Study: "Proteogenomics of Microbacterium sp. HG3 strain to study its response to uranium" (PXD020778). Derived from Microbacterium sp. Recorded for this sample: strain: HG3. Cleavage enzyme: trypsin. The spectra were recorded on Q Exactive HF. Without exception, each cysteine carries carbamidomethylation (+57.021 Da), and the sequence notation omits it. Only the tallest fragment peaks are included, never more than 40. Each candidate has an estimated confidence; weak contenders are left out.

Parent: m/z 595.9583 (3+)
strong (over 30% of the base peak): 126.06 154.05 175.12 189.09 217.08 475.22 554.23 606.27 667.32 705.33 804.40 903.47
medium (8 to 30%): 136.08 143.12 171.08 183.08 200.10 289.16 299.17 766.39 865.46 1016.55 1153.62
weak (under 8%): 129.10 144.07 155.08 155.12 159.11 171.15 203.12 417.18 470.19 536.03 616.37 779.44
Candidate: SEPGFDHLVVVMGENR (confidence 0.99)
Matched intensity: 67%; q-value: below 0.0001; Precursor neutral mass: 1784.853 Da
Fragment assignments: 155.08 (internal PG); 175.12 (y1); 189.09 (a2); 217.08 (b2); 289.16 (y2); 417.18 (internal PGFD); 475.22 (y4); 554.23 (internal PGFDH); 606.27 (y5); 667.32 (internal PGFDHL); 705.33 (y6); 804.40 (y7); 903.47 (y8); 1016.55 (y9); 1153.62 (y10)